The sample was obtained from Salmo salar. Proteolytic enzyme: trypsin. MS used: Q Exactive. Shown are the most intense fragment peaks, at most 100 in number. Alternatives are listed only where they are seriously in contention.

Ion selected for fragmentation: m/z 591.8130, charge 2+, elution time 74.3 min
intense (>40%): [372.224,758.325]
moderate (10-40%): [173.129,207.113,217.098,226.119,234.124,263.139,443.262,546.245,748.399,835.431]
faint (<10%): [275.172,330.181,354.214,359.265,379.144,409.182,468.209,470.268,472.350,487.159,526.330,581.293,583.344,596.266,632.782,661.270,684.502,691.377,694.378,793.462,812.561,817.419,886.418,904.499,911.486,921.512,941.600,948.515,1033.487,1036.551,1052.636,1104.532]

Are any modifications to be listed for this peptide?
No reportable modification.

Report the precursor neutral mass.
Neutral mass = 2 × (m/z − 1.00728) = 1181.611 Da.

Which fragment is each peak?
y4 (372.224); y9 (835.431); a2 (207.113); b2-H2O (217.098); y8 (748.399); y5 (443.262); internal-APG (226.119); y10 (948.515); b3-H2O (330.181); y3 (275.172); y4-H2O (354.214); y9-H2O (817.419); y7 (691.377)

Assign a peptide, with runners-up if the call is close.
FSLSGTFAPGAK (near certain)

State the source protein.
Apolipoprotein B-100 (LOC106571178, A0A1S3M854), residues 846 to 857.